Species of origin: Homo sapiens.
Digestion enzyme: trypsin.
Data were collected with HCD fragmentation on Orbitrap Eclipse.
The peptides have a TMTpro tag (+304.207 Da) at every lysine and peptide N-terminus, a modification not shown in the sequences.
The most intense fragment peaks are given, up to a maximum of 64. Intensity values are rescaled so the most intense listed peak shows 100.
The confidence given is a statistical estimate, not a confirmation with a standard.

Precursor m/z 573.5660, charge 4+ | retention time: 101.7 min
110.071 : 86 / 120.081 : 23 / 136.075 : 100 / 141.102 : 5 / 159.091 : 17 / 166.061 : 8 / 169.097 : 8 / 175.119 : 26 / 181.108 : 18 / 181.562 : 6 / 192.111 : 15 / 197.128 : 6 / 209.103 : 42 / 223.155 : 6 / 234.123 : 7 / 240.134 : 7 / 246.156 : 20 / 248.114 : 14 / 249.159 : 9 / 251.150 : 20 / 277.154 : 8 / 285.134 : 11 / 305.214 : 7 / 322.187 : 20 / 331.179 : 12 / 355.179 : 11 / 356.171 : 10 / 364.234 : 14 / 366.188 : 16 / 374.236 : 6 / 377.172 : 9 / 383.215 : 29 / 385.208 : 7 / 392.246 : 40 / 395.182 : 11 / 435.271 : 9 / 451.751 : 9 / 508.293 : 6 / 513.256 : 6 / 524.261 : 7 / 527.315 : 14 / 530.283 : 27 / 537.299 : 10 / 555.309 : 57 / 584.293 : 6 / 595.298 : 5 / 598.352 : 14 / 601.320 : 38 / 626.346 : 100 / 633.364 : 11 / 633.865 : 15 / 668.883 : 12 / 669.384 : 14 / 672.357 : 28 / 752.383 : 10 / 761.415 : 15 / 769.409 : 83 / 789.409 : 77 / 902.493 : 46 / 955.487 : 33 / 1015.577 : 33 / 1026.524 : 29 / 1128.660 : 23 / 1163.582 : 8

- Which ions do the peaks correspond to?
  - y_1 +R, 175.119
- y_2 +A, 246.156
- y_3 +H, 383.215
- y_3++, 192.111
- y_4 +F, 530.283
- y_5 +A, 601.320
- y_6 +A, 672.357
- y_7 +P, 769.409
- y_7++, 385.208
- y_8 +W, 955.487
- y_9 +A, 1026.524
- y_10 +H, 1163.582
- b_1 +S, 392.246
- b_2 +Y, 555.309
- b_3 +A, 626.346
- b_4 +Y, 789.409
- b_5 +L, 902.493
- b_6 +L, 1015.577
- b_7 +L, 1128.660
- b_8++ +H, 633.364
- b_9++ +A, 668.883
- y_3-NH3, 366.188
- y_4-NH3, 513.256
- y_5-NH3, 584.293
- y_7-NH3, 752.383
- b_2-H2O, 537.299
- a_2, 527.315
- a_3, 598.352
- a_4, 761.415
- internal PA-CO, 141.102
- internal PA, 169.097
- internal HA-CO, 181.108
- internal HA, 209.103
- internal LH-CO, 223.155
- internal PAA, 240.134
- internal YL-CO, 249.159
- internal LH, 251.150
- internal YL, 277.154
- internal FH, 285.134
- internal LHA, 322.187
- internal AWP, 355.179
- internal AFH, 356.171
- internal LLH, 364.234
- internal HAW, 395.182
- internal LLHA, 435.271
- internal PAAFH, 524.261
- internal PAAFHA, 595.298
- imm H, 110.071
- imm F, 120.081
- imm Y, 136.075
- imm W, 159.091
- intact tag, 305.214
- b_8++ isotope, 633.865
- b_9++ isotope, 669.384

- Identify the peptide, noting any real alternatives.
  SYAYLLLHAWPAAFHAR
Probability: 0.99

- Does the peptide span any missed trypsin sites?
  None were missed.